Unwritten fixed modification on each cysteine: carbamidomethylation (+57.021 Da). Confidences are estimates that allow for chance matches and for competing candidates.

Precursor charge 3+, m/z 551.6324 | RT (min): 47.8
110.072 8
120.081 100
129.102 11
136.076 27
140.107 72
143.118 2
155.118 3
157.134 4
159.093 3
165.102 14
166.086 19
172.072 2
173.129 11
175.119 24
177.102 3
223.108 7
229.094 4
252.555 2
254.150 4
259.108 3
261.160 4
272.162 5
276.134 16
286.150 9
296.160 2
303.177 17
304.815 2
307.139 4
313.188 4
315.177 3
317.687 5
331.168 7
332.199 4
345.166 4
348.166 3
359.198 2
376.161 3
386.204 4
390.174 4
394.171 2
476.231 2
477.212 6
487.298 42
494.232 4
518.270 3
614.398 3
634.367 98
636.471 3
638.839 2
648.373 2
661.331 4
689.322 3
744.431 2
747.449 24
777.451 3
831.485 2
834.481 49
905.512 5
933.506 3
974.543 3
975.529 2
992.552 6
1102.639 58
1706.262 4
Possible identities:
#1 FQNSK[Propionyl]SASLFK[Propionyl]QR (fairly high)
Mods: propionylation on K5 and propionylation on K11; Formula: C74H117N21O22; Theoretical neutral mass: 1651.8682 Da; Explained intensity: 59%; Backbone bonds with an ion: 11 of 12; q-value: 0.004; Observed mass: 1651.875 Da
What each peak is:
immonium F: 120.081
y1: 175.119
internal-SK[Propionyl]-18: 254.150
b2-17: 259.108
internal-LF: 261.160
internal-SK[Propionyl]: 272.162
b2: 276.134
y2-17: 286.150
y2: 303.177
internal-K[Propionyl]Q: 313.188
y4(2+): 317.687
b5(2+): 331.168
internal-FK[Propionyl]: 332.199
internal-NSK[Propionyl]: 386.204
b3: 390.174
b4: 477.212
y3: 487.298
y4: 634.367
b5: 661.331
y5: 747.449
y6: 834.481
y7: 905.512
y8-18: 974.543
y8-17: 975.529
y8: 992.552

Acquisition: Source organism: Saccharomyces cerevisiae. Peptides were produced with trypsin as the protease. Instrument used: Q Exactive HF.